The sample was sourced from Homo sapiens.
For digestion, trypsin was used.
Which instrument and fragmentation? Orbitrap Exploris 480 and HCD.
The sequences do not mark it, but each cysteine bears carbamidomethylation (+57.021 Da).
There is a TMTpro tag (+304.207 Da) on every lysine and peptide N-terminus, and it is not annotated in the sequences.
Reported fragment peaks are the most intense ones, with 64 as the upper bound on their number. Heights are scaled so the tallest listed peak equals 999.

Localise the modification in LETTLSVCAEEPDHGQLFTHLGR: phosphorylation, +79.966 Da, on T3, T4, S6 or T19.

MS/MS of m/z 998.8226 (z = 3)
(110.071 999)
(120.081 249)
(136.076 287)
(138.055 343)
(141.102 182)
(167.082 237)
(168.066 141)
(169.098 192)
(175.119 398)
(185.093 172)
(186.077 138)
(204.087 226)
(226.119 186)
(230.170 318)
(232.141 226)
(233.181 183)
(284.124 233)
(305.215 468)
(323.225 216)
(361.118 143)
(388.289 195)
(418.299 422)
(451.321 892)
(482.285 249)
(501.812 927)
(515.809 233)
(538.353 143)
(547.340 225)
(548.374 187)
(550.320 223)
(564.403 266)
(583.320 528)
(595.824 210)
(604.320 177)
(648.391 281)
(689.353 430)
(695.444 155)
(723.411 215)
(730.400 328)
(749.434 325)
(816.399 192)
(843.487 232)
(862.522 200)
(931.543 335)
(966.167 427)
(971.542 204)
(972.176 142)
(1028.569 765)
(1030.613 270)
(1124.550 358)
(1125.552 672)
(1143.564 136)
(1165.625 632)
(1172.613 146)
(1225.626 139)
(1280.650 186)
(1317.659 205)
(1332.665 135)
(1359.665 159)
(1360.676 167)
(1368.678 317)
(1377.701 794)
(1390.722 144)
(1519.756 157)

The site is S6: LETTLS[Phospho]VCAEEPDHGQLFTHLGR. The ions b4 at 749.434 and b5 at 862.522 fit S6 and not T4. A modification at S6 accounts for b3 at 648.391, b4 at 749.434 and b5 at 862.522, whereas one at T3 does not. The ions y9 at 1028.569, y10 at 1165.625 and y12 at 1377.701 fit S6 and not T19.

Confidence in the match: very strong, 99%
Interpreted peaks: 110.071 -> immonium H, 1377.701 -> y12, 1028.569 -> y9, 1165.625 -> y10, 305.215 -> intact tag, 689.353 -> y12++, 966.167 -> precursor-H3PO4+++, 418.299 -> b1, 175.119 -> y1, 931.543 -> b6-H3PO4, 730.400 -> y6, 749.434 -> b4, 648.391 -> b3, 1030.613 -> b7-H3PO4, 482.285 -> y4, 120.081 -> immonium F, 843.487 -> y7, 232.141 -> y2, 547.340 -> b2, 971.542 -> y8, 862.522 -> b5, 1280.650 -> y11, 1360.676 -> y12-NH3, 1359.665 -> b9, 1519.756 -> b11-H3PO4, 1390.722 -> b10-H3PO4, 361.118 -> CAE internal